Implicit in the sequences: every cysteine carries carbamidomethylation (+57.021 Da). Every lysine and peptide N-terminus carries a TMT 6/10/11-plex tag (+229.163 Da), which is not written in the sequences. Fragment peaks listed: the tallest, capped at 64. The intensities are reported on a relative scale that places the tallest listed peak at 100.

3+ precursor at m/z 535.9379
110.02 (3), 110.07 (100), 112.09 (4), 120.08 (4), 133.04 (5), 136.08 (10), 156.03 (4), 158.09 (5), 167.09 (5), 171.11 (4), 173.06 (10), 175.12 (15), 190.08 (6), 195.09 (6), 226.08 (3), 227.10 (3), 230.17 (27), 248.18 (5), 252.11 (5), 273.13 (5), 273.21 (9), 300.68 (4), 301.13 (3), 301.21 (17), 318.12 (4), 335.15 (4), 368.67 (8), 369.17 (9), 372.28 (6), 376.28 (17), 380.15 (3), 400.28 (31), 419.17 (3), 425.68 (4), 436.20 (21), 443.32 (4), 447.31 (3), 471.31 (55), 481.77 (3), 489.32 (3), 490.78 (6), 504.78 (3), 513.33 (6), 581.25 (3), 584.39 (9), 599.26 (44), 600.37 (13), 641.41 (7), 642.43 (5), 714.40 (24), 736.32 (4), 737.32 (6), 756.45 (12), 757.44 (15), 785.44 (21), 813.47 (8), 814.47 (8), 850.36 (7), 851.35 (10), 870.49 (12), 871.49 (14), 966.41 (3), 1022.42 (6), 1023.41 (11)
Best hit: AVALGDGGHYTCR - confident, 99%
Theoretical neutral mass: 1604.7932 Da
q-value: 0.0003
Source protein: Alpha-1B-glycoprotein (A1BG, P04217)
Neutral mass: 1604.792 Da
Order not fixed by the main ion series: none
Matched peaks: {"H immonium": 110.07, "R-NH3 immonium": 112.09, "C(cam) immonium": 133.04, "Y immonium": 136.08, "y1-NH3": 158.09, "int(GH-CO)": 167.09, "int(VA)": 171.11, "int(GD)": 173.06, "y1": 175.12, "int(GH)": 195.09, "cleaved tag": 230.17, "int(GGH)": 252.11, "int(HY-CO)": 273.13, "a1": 273.21, "int(HY)": 301.13, "b1": 301.21, "y2-NH3": 318.12, "y2": 335.15, "y5^2+": 368.67, "a2": 372.28, "b2": 400.28, "y3-NH3": 419.17, "y7^2+": 425.68, "y3": 436.20, "a3": 443.32, "b3": 471.31, "y4-H2O": 581.25, "b4": 584.39, "y4": 599.26, "b5": 641.41, "y5": 736.32, "b6": 756.45, "b7": 813.47, "b7 M+1": 814.47, "y7": 850.36, "b8": 870.49, "y9": 1022.42}

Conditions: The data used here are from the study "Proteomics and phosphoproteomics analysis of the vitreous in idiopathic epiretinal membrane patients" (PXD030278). This sample is of Homo sapiens origin. Sample details: material: vitreous humor. Proteins were cut into peptides with trypsin. The mass spectrometer used was Orbitrap Exploris 480, with HCD as the fragmentation method.